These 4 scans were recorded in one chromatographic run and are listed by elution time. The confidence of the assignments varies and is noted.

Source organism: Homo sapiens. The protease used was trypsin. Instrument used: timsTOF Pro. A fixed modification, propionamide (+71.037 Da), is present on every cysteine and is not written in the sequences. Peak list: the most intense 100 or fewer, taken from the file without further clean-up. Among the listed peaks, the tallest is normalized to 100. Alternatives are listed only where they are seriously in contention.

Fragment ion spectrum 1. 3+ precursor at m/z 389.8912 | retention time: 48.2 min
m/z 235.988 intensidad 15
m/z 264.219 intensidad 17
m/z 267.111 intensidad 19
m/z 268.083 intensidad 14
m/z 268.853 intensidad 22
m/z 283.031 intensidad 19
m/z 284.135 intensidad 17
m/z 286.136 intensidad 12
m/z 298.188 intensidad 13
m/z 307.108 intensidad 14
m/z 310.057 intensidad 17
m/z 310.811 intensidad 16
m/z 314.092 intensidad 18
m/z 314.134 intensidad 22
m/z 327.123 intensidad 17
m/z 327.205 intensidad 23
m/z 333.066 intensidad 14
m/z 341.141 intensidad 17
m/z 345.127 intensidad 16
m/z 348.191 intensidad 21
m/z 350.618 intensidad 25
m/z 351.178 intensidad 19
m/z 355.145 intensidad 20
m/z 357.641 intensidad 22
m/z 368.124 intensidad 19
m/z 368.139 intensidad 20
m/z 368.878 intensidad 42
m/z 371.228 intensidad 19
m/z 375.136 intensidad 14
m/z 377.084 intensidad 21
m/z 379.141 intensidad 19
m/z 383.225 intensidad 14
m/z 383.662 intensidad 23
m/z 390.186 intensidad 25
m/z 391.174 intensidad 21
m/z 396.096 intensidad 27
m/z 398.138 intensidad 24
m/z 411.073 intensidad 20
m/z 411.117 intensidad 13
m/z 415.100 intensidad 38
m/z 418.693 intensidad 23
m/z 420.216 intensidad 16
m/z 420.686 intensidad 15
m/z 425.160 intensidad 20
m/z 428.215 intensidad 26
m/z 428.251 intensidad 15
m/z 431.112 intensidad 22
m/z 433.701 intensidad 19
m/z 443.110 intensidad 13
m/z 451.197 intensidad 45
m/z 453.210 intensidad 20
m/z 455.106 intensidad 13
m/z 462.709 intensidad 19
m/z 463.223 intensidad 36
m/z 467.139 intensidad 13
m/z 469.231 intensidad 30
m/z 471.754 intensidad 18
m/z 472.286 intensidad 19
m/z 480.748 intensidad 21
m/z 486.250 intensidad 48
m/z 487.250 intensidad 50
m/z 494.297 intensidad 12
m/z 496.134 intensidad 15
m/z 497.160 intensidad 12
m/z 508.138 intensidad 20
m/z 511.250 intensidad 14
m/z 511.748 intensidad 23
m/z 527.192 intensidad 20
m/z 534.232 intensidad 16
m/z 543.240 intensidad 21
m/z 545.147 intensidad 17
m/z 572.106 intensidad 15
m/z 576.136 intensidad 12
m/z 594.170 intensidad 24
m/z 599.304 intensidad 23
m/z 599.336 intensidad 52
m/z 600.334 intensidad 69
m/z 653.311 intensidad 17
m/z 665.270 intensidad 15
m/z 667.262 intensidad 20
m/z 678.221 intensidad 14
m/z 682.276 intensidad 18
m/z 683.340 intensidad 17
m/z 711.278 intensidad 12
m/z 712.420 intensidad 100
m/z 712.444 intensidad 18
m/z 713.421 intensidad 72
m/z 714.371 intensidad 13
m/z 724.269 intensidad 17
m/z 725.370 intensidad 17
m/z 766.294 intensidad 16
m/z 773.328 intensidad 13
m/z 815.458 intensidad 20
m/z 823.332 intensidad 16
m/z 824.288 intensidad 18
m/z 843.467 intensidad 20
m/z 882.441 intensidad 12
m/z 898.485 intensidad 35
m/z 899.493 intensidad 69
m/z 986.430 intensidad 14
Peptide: unknown

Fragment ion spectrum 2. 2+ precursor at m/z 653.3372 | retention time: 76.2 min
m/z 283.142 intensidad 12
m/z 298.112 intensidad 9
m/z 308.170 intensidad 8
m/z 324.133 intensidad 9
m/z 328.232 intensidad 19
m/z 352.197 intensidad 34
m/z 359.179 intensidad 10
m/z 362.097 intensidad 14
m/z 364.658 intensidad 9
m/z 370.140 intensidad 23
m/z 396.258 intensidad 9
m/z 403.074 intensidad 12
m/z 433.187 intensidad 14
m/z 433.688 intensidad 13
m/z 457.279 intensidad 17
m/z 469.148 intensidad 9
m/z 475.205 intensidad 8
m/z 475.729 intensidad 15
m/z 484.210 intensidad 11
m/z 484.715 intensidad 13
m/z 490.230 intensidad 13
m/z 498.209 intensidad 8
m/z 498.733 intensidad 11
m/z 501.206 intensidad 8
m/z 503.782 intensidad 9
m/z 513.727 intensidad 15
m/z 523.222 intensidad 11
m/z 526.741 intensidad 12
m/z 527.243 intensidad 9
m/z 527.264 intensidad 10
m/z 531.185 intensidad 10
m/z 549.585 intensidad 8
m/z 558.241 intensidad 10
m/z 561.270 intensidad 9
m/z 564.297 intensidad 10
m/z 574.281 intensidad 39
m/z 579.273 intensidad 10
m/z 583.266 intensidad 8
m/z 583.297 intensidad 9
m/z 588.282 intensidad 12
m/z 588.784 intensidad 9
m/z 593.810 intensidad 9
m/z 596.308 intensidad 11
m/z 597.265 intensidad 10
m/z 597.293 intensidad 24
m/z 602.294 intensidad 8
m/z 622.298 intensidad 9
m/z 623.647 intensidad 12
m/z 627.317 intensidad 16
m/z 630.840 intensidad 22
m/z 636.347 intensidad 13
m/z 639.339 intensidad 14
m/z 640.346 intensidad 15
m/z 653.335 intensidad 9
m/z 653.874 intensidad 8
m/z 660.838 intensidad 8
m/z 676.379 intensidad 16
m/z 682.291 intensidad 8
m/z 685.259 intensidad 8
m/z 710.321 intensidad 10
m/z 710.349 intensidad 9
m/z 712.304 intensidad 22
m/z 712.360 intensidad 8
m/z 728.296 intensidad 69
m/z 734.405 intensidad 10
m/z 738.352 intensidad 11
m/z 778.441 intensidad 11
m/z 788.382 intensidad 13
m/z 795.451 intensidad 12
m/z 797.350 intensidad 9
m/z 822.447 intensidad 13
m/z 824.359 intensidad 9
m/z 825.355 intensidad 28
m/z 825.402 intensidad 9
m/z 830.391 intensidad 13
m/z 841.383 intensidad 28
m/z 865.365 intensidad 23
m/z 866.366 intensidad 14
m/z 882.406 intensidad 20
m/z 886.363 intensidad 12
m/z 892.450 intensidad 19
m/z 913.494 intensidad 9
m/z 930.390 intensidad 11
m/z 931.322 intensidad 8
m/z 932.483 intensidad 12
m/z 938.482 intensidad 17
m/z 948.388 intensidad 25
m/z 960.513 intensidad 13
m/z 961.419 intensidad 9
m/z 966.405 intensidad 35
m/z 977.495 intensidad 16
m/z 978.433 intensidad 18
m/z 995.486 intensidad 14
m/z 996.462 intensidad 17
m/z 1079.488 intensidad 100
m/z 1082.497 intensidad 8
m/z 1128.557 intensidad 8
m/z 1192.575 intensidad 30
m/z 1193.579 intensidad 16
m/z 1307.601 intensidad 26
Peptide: no reliable match

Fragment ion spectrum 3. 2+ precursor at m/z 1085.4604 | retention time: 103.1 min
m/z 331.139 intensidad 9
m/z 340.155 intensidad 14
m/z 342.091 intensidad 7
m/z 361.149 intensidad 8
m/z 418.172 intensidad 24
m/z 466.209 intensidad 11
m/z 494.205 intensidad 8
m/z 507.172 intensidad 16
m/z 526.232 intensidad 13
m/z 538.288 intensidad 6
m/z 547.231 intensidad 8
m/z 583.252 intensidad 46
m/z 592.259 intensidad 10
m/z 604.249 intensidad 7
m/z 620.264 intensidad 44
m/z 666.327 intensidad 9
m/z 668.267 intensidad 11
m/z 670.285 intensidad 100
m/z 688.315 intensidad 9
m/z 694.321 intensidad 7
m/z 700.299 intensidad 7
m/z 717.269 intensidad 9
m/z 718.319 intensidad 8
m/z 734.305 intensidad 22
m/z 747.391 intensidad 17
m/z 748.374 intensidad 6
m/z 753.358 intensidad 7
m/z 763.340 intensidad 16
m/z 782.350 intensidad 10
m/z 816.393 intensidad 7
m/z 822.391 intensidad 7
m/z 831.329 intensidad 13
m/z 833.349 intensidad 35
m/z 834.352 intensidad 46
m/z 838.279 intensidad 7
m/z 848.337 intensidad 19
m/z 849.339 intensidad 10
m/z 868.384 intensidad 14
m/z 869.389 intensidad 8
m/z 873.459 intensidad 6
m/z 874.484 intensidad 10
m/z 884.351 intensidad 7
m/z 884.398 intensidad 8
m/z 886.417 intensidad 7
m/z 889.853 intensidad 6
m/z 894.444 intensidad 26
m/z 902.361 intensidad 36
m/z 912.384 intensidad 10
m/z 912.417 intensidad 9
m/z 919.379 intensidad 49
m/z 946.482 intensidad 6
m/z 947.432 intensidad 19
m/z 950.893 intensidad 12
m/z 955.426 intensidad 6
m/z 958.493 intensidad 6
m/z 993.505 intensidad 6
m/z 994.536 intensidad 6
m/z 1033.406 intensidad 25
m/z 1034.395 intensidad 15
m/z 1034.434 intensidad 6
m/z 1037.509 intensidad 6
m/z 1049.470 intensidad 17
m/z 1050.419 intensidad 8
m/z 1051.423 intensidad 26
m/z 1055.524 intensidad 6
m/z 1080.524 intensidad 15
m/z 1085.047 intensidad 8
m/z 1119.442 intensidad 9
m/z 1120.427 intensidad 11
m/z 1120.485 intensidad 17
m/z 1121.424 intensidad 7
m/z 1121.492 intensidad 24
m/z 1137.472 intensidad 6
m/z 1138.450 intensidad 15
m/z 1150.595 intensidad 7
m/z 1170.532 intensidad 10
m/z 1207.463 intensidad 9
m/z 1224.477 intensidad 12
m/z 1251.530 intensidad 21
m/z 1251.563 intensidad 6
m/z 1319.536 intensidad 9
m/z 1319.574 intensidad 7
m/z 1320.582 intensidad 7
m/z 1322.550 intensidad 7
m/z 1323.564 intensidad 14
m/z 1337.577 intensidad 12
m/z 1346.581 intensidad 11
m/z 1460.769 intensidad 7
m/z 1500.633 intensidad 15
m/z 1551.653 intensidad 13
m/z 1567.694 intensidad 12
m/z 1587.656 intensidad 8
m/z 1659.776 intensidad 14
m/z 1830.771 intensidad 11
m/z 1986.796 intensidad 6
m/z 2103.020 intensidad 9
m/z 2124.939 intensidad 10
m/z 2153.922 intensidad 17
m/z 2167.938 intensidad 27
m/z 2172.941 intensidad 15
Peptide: none found

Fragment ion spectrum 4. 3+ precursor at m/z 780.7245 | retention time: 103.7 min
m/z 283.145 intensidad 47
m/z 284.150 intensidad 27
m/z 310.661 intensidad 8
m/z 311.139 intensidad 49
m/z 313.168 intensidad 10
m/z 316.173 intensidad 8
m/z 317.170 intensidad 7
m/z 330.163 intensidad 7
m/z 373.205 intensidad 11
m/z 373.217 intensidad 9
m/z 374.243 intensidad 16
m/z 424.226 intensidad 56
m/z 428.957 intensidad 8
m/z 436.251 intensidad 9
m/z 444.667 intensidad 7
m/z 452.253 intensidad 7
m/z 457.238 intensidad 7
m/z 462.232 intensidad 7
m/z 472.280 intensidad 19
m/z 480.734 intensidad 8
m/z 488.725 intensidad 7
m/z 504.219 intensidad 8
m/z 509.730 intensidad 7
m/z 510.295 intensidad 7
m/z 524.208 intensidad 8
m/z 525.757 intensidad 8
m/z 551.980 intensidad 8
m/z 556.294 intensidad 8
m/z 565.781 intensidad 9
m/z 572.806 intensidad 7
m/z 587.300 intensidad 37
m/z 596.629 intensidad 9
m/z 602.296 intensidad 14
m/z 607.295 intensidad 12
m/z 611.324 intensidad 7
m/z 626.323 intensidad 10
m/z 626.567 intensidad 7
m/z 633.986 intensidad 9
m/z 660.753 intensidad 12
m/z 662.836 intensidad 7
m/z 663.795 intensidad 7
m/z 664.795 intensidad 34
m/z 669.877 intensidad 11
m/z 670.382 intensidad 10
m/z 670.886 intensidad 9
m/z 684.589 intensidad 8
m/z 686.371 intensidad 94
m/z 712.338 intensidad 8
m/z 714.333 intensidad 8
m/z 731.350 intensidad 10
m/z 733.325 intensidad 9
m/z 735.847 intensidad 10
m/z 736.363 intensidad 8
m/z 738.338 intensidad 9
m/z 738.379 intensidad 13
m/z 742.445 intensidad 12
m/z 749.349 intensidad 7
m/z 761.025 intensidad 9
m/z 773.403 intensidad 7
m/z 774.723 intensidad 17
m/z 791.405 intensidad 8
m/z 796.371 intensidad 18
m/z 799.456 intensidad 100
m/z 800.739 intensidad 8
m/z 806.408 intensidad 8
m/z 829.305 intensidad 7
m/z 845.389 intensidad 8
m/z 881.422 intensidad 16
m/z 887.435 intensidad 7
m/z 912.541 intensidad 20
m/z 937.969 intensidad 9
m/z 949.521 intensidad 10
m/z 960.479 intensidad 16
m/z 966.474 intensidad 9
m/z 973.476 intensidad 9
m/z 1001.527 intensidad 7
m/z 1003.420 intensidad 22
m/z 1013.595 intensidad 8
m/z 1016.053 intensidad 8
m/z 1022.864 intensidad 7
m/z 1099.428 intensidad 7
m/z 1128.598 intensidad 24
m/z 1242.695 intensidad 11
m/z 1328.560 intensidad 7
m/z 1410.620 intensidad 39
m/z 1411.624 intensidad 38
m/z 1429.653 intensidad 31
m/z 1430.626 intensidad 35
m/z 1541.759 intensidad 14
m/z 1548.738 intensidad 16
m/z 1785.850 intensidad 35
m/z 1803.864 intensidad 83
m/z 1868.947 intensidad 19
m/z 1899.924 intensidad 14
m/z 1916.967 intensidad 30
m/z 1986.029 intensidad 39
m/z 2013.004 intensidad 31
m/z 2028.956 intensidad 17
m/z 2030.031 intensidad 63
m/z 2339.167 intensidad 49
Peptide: unidentified